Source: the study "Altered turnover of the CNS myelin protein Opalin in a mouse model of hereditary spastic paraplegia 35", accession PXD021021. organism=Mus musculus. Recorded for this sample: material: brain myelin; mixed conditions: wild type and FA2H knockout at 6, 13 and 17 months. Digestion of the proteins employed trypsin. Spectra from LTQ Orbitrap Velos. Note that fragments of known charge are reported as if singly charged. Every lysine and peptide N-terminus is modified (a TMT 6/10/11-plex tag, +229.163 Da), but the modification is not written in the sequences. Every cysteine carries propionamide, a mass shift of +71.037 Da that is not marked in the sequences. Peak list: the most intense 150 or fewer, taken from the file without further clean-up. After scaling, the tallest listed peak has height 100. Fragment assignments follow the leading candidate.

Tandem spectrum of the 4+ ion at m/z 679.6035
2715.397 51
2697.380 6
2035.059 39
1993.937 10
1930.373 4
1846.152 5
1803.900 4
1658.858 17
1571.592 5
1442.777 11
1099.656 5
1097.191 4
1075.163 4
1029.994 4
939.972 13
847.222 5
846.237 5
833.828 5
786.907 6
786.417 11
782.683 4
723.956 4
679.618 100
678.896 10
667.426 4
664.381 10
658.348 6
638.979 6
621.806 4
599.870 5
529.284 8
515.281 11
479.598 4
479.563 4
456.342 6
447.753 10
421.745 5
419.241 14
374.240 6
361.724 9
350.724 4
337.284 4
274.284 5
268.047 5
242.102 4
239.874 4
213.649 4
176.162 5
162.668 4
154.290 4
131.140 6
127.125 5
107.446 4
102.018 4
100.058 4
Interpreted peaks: 2715.397 [prec], 1658.858 [y(9)], 419.241 [b(5)²⁺], 939.972 [y(11)²⁺], 1442.777 [y(7)], 786.417 [y(8)²⁺], 447.753 [b(6)²⁺], 664.381 [y(6)²⁺], 361.724 [b(4)²⁺], 529.284 [b(7)²⁺], 456.342 [b(2)], 131.140 [reporter], 127.125 [reporter], 1803.900 [y(10)-H2O]
Suggested sequence: IIHEDGYSEDECKQYK - 0.99
Formula: C111[13C]12H190N25[15N]3O38S
Calculated monoisotopic mass: 2714.3830 Da
Precursor error: +0.7 ppm
Matched intensity: 34%
Bonds covered: 8 of 15
From protein: Guanine nucleotide-binding protein G(i) subunit alpha-3 (Gnai3, Q9DC51)
Protein positions: 55-70
Species: Mus musculus
Observed mass: 2714.385 Da
Order taken from the database: I1-I2, H3-E4, E11-K16